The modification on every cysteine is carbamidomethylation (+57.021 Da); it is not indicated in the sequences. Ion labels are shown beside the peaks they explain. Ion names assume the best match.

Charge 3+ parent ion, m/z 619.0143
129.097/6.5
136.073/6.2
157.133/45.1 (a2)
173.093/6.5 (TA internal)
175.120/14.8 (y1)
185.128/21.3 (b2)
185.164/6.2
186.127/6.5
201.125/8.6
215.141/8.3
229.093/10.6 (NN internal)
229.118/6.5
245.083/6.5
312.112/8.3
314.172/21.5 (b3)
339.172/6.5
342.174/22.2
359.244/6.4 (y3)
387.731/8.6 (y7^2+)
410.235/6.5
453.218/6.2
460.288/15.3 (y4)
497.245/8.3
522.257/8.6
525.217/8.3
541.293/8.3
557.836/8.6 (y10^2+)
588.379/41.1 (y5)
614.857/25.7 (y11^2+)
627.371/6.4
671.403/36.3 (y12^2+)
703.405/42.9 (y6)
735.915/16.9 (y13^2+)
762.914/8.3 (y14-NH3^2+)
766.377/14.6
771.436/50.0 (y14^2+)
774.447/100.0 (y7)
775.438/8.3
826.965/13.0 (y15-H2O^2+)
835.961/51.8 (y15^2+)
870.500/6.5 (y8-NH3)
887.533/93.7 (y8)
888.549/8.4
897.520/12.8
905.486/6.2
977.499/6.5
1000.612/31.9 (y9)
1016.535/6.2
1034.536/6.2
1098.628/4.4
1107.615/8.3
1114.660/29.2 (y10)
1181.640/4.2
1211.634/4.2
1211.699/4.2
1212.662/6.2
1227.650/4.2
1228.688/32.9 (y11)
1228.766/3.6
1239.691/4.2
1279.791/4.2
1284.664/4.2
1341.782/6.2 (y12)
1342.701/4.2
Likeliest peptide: ALEAELNNLIADKTALR
Assignment confidence: almost certain
Mods: none
Elemental formula: C80H139N23O27
Calculated monoisotopic mass: 1854.0211 Da
Bonds covered: 14 of 16
Protein match: Uncharacterized protein LOC122136657 (LOC122136657, A0A9Q9ZX07)
Protein positions: 233-249
Species: Cyprinus carpio
Residues whose order the peaks leave open: A1-L2, A15-L16

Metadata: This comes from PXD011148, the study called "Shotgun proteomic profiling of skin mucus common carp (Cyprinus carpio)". Sample source (organism): Cyprinus carpio. Sample conditions: material: skin mucus; treatment: Ichthyophthirius multifiliis exposure by cohabitation; time: 9 days post-exposure; group: exposed 9 days. Proteolysis was carried out with trypsin. Measured on TripleTOF 5600.